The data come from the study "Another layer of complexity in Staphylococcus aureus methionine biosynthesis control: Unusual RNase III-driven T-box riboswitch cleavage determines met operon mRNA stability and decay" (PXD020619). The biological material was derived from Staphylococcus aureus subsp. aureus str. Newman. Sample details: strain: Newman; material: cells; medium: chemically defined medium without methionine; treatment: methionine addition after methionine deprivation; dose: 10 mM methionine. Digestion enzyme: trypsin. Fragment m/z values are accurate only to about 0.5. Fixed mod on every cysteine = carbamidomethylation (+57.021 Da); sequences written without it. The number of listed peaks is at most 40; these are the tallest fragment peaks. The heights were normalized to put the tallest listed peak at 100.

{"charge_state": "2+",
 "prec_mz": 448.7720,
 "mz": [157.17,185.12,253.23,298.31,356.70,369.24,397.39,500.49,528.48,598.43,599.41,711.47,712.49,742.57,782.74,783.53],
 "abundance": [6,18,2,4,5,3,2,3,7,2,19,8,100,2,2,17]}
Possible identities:
- IALAMIEK[Label:13C(6)15N(2)], 0.99
Formula: C34[13C]6H73N7[15N]2O11S | Calculated mass: 895.5292 Da | Explained intensity: 93% | Bonds covered: 6 of 7 | Organism: Staphylococcus aureus
Peaks accounted for: 157.17 is a2; 185.12 is b2; 298.31 is b3; 356.70 is y6++; 369.24 is b4; 397.39 is y3; 500.49 is b5; 528.48 is y4; 599.41 is y5; 712.49 is y6; 742.57 is b7; 783.53 is y7